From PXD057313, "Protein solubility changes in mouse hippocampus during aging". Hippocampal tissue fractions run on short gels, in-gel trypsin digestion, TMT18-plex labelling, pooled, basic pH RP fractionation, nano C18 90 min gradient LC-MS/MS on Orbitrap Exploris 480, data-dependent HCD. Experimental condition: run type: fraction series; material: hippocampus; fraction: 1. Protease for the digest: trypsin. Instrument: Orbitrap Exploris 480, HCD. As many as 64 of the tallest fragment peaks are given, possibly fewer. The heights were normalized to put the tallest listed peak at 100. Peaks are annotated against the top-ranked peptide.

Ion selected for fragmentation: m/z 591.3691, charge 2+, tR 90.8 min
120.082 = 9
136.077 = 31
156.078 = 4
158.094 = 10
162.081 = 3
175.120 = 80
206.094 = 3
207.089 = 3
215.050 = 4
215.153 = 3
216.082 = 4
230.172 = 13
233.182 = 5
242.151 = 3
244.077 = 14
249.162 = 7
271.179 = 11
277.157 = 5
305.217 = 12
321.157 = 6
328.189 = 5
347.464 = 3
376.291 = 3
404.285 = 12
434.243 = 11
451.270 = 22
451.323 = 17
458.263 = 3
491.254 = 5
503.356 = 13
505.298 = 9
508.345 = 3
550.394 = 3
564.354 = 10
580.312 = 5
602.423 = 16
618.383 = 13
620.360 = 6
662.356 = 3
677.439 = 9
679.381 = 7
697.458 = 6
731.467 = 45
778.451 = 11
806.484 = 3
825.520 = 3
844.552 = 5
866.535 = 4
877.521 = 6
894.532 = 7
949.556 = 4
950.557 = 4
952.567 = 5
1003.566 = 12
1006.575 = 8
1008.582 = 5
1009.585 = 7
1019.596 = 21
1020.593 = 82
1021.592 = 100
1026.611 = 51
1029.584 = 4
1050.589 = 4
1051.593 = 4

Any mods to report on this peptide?
Modified: yes (a TMTpro tag on the N-terminus).

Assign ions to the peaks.
Y immonium 136.077 | y1-NH3 158.094 | y1 175.120 | y2-NH3 271.179 | whole tag 305.217 | internal-VVE 328.189 | a1 376.291 | b1 404.285 | y3-NH3 434.243 | y3 451.270 | internal-VVEY 491.254 | b2 503.356 | y4 580.312 | b3 602.423 | y5-NH3 662.356 | y5 679.381 | b4 731.467 | y6 778.451 | a5 866.535 | b5 894.532

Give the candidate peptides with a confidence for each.
(tmtpro)-VVVEYLR
Confidence in the match: confident
Lower-ranked matches: none

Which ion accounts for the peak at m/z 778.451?
m/z 778.451 is y6: the last 6 residues (VVEYLR), charge 1+.

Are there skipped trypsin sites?
No.